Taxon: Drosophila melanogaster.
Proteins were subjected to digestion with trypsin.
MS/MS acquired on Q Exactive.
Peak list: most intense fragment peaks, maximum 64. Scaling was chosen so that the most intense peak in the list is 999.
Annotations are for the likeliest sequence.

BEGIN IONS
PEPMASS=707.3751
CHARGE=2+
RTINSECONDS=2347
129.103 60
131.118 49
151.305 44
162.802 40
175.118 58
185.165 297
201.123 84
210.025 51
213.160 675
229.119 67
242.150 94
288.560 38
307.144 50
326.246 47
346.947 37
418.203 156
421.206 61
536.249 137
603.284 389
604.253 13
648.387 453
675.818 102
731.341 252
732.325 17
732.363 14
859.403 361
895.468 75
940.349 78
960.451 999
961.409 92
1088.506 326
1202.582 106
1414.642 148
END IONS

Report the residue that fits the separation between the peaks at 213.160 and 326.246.
That is a gap of 113.086, so it matches leucine or isoleucine (L/I) (residue mass 113.084).

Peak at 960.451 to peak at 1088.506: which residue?
The gap comes to 128.055. The residue that fits is glutamine (Q), residue mass 128.059.

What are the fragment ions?
y1 +R (175.118); y4 +GGE (418.203); y6 +GQ (603.284); y7 +Q (731.341); y8 +Q (859.403); y9 +T (960.451); y10 +Q (1088.506); b2 +VL (213.160); b3 +L (326.246); y10-NH3²⁺ (536.249); a2 (185.165); internal-LQ (242.150)

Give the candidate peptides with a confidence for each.
1) VLLQTQQGQGGER (99%)

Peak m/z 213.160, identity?
The signal at m/z 213.160 is annotated b2: the first 2 residues (VL), charge 1+.

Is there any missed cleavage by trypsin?
No.